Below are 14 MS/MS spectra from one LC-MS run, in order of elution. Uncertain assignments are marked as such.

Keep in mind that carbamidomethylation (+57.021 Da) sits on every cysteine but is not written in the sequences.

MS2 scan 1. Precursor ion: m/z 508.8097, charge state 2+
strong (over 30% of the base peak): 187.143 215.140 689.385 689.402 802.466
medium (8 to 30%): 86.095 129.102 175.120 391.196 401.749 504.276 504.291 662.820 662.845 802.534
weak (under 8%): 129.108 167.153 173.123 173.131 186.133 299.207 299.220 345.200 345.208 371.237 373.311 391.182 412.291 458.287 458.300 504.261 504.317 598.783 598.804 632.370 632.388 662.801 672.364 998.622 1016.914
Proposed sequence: TLLGKISER
Assignment confidence: very high, 99%
Other contenders: n/a
Backbone bonds with an ion: 7 of 8 | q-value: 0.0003 | Measured neutral mass: 1015.605 Da
Assigned peaks: 175.120 (y1), 391.196 (y3), 504.276 (y4), 632.370 (y5), 689.402 (y6), 345.200 (y6++), 802.466 (y7), 401.749 (y7++), 458.287 (y8++), 215.140 (b2), 672.364 (y6-NH3), 187.143 (a2), 299.207 (int LGK), 412.291 (int LLGK), 86.095 (immonium L/I)

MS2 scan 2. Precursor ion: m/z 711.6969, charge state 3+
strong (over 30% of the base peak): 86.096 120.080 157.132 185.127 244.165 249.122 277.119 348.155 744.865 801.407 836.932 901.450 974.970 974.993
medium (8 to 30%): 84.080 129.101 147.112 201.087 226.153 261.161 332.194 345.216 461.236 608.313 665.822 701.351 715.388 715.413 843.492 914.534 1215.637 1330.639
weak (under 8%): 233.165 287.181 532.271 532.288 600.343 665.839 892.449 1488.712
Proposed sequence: ALFEALSADGDEAKGEAITPK
Assignment confidence: very high, 99%
Other contenders: n/a
Backbone bonds with an ion: 14 of 20 | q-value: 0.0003 | Measured neutral mass: 2132.069 Da
Assigned peaks: 147.112 (y1), 244.165 (y2), 345.216 (y3), 715.388 (y7), 843.492 (y8), 914.534 (y9), 1215.637 (y12), 608.313 (y12++), 1330.639 (y13), 665.822 (y13++), 701.351 (y14++), 1488.712 (y15), 744.865 (y15++), 801.407 (y16++), 836.932 (y17++), 901.450 (y18++), 974.970 (y19++), 185.127 (b2), 332.194 (b3), 461.236 (b4), 532.271 (b5), 129.101 (y1-H2O), 226.153 (y2-H2O), 892.449 (y18-H2O++), 157.132 (a2), 201.087 (int EA), 233.165 (int LF-CO), 249.122 (int FE-CO), 261.161 (int LF), 277.119 (int FE), 348.155 (int FEA), 84.080 (immonium K-NH3), 86.096 (immonium L/I), 120.080 (immonium F)

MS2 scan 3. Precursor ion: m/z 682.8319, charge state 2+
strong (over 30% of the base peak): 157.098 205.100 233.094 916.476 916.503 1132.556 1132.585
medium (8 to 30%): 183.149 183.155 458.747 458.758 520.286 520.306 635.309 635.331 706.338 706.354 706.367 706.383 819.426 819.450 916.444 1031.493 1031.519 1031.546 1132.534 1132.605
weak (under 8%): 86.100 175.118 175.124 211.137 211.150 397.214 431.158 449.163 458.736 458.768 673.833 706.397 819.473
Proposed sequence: TMTDPIADMLTR
Assignment confidence: very high, 99%
Other contenders: n/a
Backbone bonds with an ion: 8 of 11 | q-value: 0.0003 | Measured neutral mass: 1363.649 Da
Assigned peaks: 175.118 (y1), 520.286 (y4), 635.309 (y5), 706.354 (y6), 819.450 (y7), 916.503 (y8), 458.747 (y8++), 1031.519 (y9), 1132.556 (y10), 233.094 (b2), 449.163 (b4), 431.158 (b4-H2O), 205.100 (a2), 673.833 (precursor-H2O++)

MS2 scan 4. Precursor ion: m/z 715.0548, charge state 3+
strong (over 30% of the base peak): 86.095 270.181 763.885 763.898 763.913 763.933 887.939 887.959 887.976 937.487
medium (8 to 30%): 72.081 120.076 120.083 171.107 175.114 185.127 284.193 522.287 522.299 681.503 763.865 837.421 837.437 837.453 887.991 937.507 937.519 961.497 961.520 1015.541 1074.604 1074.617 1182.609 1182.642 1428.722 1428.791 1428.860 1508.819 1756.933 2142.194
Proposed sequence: IGVVTFPGTLDDQDALRAVR
Assignment confidence: high, 90%
Other contenders: n/a
Backbone bonds with an ion: 6 of 19 | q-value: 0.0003 | Measured neutral mass: 2142.143 Da
Assigned peaks: 522.287 (y9++), 763.898 (y14++), 837.437 (y15++), 887.959 (y16++), 937.487 (y17++), 1015.541 (y19++), 270.181 (b3), 72.081 (immonium V), 86.095 (immonium L/I), 120.083 (immonium F)

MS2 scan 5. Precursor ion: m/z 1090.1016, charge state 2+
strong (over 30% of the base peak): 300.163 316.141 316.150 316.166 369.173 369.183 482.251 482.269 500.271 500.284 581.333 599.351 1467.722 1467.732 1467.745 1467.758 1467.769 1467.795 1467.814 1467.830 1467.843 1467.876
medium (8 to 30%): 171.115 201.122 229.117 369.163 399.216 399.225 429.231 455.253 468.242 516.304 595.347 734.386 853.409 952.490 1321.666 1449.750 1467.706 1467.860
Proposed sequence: SIDLAVIPGDGIGQEVVAQGLK
Assignment confidence: high, 90%
Other contenders: n/a
Backbone bonds with an ion: 7 of 21 | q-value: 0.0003 | Measured neutral mass: 2178.189 Da
Assigned peaks: 516.304 (y5), 1467.769 (y15), 734.386 (y15++), 201.122 (b2), 316.150 (b3), 429.231 (b4), 500.271 (b5), 599.351 (b6), 1449.750 (y15-H2O), 482.269 (b5-H2O), 581.333 (b6-H2O)

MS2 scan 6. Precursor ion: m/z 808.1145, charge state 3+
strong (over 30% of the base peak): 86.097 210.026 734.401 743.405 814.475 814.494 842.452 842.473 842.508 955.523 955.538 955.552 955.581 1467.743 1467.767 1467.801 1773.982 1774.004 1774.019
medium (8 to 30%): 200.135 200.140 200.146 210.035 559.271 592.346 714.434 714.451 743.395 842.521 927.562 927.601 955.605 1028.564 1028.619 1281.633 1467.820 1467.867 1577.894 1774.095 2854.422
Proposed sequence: SRSIDLAVIPGDGIGQEVVAQGLK
Assignment confidence: low, 60%
Other contenders: n/a
Measured neutral mass: 2421.322 Da
Assigned peaks: 714.451 (y7), 1028.564 (y10), 1467.767 (y15), 734.401 (y15++), 743.405 (b7), 842.473 (b8), 955.552 (b9), 814.475 (a8), 927.562 (a9), 86.097 (immonium L/I)

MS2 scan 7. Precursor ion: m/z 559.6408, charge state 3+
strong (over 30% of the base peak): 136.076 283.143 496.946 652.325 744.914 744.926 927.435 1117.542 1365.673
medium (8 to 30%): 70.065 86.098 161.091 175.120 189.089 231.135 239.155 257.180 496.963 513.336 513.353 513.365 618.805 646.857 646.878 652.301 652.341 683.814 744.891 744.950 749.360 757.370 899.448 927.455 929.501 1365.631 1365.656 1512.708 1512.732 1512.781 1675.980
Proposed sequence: STPVSYLGLMDPLRK
Assignment confidence: low, 60%
Other contenders: n/a
Measured neutral mass: 1675.901 Da
Assigned peaks: 513.353 (y4), 257.180 (y4++), 646.857 (y11++), 744.914 (y13++), 496.946 (y13+++), 189.089 (b2), 1512.781 (b14-H2O), 161.091 (a2), 70.065 (immonium P), 86.098 (immonium L/I), 136.076 (immonium Y)

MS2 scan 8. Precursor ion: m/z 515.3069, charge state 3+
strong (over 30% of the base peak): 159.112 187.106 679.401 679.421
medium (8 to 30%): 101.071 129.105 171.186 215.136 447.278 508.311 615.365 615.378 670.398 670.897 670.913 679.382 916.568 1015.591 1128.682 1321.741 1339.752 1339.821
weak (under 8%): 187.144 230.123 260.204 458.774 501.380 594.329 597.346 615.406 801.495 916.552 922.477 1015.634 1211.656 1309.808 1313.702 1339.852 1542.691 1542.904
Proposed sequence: SVQTLVDGDKLKIK
Assignment confidence: high, 90%
Other contenders: n/a
Backbone bonds with an ion: 6 of 13 | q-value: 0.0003 | Measured neutral mass: 1542.899 Da
Assigned peaks: 501.380 (y4), 916.552 (y8), 458.774 (y8++), 1015.634 (y9), 508.311 (y9++), 1128.682 (y10), 615.378 (y11++), 679.401 (y12++), 187.106 (b2), 1339.821 (y12-H2O), 670.398 (y12-H2O++), 670.897 (y12-NH3++), 159.112 (a2), 101.071 (immonium Q)

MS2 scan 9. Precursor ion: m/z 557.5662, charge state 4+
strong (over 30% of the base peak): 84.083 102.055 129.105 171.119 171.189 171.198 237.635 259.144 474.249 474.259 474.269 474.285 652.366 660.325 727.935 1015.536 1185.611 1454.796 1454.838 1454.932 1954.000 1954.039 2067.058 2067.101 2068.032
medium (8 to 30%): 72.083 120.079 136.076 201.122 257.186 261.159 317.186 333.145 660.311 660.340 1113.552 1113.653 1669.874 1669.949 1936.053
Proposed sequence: KVLVPADRIAYVEIGEPTTR
Assignment confidence: low, 60%
Other contenders: n/a
Measured neutral mass: 2226.236 Da
Assigned peaks: 474.269 (y4), 237.635 (y4++), 660.325 (y6), 1454.838 (b13), 727.935 (b13++), 259.144 (y2-NH3), 72.083 (immonium V), 102.055 (immonium E), 136.076 (immonium Y)

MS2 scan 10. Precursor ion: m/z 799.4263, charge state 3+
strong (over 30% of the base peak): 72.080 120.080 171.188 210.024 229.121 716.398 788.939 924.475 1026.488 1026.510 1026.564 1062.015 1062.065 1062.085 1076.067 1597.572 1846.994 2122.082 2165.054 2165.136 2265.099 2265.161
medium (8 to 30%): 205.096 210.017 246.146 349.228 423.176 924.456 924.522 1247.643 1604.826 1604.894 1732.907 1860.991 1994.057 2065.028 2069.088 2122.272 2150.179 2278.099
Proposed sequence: FRAVGQGYASGLRGIAQDFGVNL
Assignment confidence: high, 90%
Other contenders: n/a
Backbone bonds with an ion: 7 of 22 | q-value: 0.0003 | Measured neutral mass: 2395.257 Da
Assigned peaks: 246.146 (y2), 716.398 (b7), 1604.894 (b16), 1732.907 (b17), 924.475 (b18++), 1026.510 (b20++), 1076.067 (b21++), 2265.161 (b22), 229.121 (y2-NH3), 72.080 (immonium V), 120.080 (immonium F)

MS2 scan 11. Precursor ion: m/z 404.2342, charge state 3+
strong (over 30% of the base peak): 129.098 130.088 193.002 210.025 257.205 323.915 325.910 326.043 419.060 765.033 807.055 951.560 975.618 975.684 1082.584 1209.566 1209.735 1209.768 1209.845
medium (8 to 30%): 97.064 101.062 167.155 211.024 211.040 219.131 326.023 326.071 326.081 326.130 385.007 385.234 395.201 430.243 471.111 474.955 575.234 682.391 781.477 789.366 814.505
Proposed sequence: KGPFVDGHLIK
Assignment confidence: high, 90%
Other contenders: n/a
Backbone bonds with an ion: 3 of 10 | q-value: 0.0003 | Measured neutral mass: 1209.681 Da
Assigned peaks: 682.391 (y6), 1082.584 (y10), 430.243 (b4), 130.088 (y1-NH3)

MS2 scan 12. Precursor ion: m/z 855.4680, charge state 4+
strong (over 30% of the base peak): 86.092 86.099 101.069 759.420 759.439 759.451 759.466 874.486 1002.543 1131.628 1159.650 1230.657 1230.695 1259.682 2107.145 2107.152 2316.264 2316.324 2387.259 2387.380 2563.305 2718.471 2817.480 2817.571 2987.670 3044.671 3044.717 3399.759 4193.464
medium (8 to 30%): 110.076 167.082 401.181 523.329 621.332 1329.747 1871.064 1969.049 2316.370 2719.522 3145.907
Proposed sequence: GSQTGGIVTTEAPIHVSNVQLVVEKDGNKVVSR
Assignment confidence: high, 90%
Other contenders: n/a
Backbone bonds with an ion: 8 of 32 | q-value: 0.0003 | Measured neutral mass: 3417.843 Da
Assigned peaks: 759.451 (y7), 874.486 (y8), 1131.628 (y10), 1230.695 (y11), 1329.747 (y12), 1871.064 (y17), 2107.152 (y19), 2719.522 (y25), 86.099 (immonium L/I)

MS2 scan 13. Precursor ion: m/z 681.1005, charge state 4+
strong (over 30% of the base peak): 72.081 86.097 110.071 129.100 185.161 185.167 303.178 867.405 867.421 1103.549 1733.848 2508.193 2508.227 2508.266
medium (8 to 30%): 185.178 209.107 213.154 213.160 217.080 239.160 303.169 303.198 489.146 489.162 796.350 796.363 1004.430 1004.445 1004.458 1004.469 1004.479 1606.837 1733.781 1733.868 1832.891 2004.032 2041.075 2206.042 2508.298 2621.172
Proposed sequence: VLDENFGIVKGLMTTVHAYTNDQR
Assignment confidence: high, 90%
Other contenders: n/a
Backbone bonds with an ion: 6 of 23 | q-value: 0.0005 | Measured neutral mass: 2720.373 Da
Assigned peaks: 303.178 (y2), 796.363 (y6), 867.405 (y7), 1004.458 (y8), 2004.032 (y18), 213.160 (b2), 185.167 (a2), 72.081 (immonium V), 86.097 (immonium L/I), 110.071 (immonium H)

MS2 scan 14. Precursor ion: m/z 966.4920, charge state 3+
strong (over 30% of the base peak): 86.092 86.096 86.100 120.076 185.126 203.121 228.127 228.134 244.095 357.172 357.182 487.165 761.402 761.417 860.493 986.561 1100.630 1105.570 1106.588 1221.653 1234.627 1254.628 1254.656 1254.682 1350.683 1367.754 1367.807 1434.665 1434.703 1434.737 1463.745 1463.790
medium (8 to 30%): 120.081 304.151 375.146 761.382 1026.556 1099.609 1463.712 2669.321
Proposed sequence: INEMAETFLANTVIEDFVVKVEEEK
Assignment confidence: high, 90%
Other contenders: n/a
Backbone bonds with an ion: 8 of 24 | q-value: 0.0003 | Measured neutral mass: 2896.454 Da
Assigned peaks: 761.402 (y6), 1106.588 (y9), 1221.653 (y10), 1350.683 (y11), 1463.745 (y12), 1105.570 (y19++), 228.134 (b2), 357.172 (b3), 1434.703 (b13), 86.096 (immonium L/I), 120.081 (immonium F)

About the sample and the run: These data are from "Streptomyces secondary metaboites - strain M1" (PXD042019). The sample comes from Streptomyces globisporus. Experimental condition: strain: M1 (rhizosphere isolate); material: mycelium (intracellular proteins); time: 3 days; extract: tryptic/Lys-C peptides of TCA-precipitated protein. Protease used: trypsin. Instrument of acquisition: TripleTOF 5600.